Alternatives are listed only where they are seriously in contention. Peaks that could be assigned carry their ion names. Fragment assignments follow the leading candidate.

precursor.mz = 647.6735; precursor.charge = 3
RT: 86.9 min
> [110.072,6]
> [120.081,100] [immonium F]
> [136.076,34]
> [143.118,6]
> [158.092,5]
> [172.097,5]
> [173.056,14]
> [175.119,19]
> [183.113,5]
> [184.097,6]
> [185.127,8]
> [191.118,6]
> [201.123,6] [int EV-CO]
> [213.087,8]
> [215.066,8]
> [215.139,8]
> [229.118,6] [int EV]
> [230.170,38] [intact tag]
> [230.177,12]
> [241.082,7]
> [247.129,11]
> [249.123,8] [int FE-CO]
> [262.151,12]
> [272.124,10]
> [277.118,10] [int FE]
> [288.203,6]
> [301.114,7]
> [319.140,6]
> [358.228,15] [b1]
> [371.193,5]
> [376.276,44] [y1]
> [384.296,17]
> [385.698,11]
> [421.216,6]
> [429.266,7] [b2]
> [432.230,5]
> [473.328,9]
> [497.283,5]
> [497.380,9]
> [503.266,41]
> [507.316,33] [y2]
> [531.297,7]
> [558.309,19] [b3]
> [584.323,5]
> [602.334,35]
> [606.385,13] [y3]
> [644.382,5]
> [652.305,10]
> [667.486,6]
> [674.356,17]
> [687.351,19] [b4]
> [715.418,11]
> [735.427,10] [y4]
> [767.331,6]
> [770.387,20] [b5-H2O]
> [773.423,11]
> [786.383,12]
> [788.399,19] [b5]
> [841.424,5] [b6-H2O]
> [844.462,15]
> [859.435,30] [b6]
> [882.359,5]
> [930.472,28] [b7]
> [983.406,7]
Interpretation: [+229.1629]-QAEETAAFEEVMK[+229.1629]
ID confidence: very high
Mods: a TMT 6/10/11-plex tag on the N-terminus and a TMT 6/10/11-plex tag on K13 | Mass error: +1.0 ppm | Explained intensity: 48% | Bonds covered: 11 of 12 | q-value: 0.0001 | Protein match: CREB-regulated transcription coactivator 1 (CRTC1, Q6UUV9) | Residues: 21-33 | Neutral mass: 1939.999 Da | Residues the ladder does not order: F8-E9

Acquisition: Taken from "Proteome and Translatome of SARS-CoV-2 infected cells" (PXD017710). The sample derives from Homo sapiens. The sample: run type: fraction series; material: cells; fraction: 1. The proteins had been digested by trypsin. The peptide ions were fragmented by HCD; the mass spectrometer was Q Exactive HF.